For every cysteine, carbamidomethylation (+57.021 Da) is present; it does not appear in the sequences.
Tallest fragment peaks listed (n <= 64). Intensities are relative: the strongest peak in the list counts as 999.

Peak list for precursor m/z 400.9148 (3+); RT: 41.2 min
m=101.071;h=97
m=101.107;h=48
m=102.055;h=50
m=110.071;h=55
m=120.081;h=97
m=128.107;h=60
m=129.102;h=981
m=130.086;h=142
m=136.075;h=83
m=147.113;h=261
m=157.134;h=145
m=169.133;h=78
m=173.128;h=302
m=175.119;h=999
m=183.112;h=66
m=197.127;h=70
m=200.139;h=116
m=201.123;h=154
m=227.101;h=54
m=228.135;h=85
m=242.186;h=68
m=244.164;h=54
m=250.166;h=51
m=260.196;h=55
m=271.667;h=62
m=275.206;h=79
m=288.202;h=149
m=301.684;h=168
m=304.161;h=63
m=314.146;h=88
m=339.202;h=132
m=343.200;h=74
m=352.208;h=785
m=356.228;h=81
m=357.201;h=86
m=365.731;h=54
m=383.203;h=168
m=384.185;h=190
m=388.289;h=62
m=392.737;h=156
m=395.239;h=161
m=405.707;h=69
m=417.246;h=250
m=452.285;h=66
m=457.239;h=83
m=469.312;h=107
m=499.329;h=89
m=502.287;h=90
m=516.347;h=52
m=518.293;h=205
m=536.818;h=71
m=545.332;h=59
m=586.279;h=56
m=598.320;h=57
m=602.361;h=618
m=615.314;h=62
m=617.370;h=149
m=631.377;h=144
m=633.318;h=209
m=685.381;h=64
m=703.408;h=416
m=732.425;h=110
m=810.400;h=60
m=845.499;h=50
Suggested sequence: KINLTDQLKK (confident)
Mods: none
Monoisotopic mass: 1199.7238 Da
Error: -1.0 ppm
Share of listed intensity explained: 30%
Bond coverage: 9 of 9
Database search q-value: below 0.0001
Measured neutral mass: 1199.723 Da
Marked peaks: y1 at 147.113, y2 at 275.206, y3 at 388.289, y4 at 516.347, y5 at 631.377, y6 at 732.425, y7 at 845.499, y9^2+ at 536.818, b2 at 242.186, b3 at 356.228, b4 at 469.312, b6 at 685.381, b6^2+ at 343.200, y1-H2O at 129.102, y1-NH3 at 130.086, y4-NH3 at 499.329, y4-NH3^2+ at 250.166, b3-NH3 at 339.202, b4-NH3 at 452.285, a1 at 101.107, prec-NH3^3+ at 395.239, Imm-Q at 101.071

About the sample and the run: Proteolysis: trypsin. The instrument in this experiment was Orbitrap Exploris 480; ions were fragmented by HCD.